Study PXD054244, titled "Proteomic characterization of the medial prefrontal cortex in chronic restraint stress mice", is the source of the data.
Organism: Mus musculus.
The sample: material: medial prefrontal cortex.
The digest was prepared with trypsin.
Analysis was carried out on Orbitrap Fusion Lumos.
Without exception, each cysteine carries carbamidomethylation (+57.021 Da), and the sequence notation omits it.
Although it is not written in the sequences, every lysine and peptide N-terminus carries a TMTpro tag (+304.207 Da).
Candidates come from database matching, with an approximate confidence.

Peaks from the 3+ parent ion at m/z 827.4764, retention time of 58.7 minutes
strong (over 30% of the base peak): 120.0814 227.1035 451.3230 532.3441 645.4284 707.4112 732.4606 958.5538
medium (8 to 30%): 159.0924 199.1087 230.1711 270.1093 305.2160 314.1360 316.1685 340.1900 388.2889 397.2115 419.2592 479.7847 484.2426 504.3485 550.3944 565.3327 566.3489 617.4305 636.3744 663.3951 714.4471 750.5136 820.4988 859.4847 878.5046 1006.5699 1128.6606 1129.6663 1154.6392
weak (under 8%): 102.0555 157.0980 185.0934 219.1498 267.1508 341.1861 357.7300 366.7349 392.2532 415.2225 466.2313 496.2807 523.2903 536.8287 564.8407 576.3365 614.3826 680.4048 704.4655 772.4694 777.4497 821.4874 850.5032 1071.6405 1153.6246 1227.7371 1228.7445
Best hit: SMLAIWQLDPGDVSLVK (confidence 99%)
Calculated mass: 2479.4006 Da; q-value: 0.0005; Source protein: Rho GDP-dissociation inhibitor 3 (Arhgdig, Q62160); Position in protein: 55-71; Protein's organism: Mus musculus; Order not fixed by the main ion series: Q7-V13, S14-L15
Matched peaks:
159.0924: imm. W
305.2160: cleaved tag
392.2532: b1
451.3230: y1
523.2903: b2
550.3944: y2
636.3744: b3
707.4112: b4
750.5136: y4
820.4988: b5
821.4874: parent-H2O³⁺
878.5046: y13-H2O²⁺
1006.5699: b6